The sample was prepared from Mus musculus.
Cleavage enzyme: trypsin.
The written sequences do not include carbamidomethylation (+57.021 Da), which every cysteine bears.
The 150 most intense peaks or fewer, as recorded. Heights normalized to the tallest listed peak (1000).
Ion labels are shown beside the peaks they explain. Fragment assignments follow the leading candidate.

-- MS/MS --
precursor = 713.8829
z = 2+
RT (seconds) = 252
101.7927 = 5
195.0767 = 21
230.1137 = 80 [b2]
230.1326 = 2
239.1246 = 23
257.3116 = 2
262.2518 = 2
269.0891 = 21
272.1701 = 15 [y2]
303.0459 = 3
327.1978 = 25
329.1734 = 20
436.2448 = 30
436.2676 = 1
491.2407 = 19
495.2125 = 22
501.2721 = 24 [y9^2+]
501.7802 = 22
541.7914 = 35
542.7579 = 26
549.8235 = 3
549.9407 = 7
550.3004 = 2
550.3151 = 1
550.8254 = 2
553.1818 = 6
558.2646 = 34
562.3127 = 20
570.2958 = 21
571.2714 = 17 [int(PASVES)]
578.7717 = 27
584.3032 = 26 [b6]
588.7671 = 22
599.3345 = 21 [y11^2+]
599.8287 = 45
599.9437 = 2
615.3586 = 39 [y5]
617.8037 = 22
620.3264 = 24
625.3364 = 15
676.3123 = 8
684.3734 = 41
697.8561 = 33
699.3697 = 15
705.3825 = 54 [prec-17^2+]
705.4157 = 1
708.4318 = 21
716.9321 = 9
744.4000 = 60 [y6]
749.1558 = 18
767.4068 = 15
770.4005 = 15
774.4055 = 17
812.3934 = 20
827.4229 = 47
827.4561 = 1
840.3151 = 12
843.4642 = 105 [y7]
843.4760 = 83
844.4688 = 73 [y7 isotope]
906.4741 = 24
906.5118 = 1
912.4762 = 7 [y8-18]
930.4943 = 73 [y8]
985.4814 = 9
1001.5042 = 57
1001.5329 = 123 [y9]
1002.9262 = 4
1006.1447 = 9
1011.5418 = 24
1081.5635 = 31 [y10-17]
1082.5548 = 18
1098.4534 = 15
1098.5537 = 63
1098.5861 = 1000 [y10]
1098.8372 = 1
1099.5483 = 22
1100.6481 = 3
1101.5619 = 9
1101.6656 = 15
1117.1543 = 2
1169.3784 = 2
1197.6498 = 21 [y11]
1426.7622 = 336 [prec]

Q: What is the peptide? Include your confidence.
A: TQVPASVESQKPR
Match confidence: near certain, 99%
Alternative assignments: none

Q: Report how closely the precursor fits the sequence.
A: Error -4.4 ppm vs. calculated m/z 713.8861.

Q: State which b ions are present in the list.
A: b2 and b6.

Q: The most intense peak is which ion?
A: That's y10 at m/z 1098.5861, in other words the last 10 residues (PASVESQKPR), charge 1+.

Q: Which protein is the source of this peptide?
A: BBSome complex member BBS4 (Bbs4, Q8C1Z7), residues 10 to 22.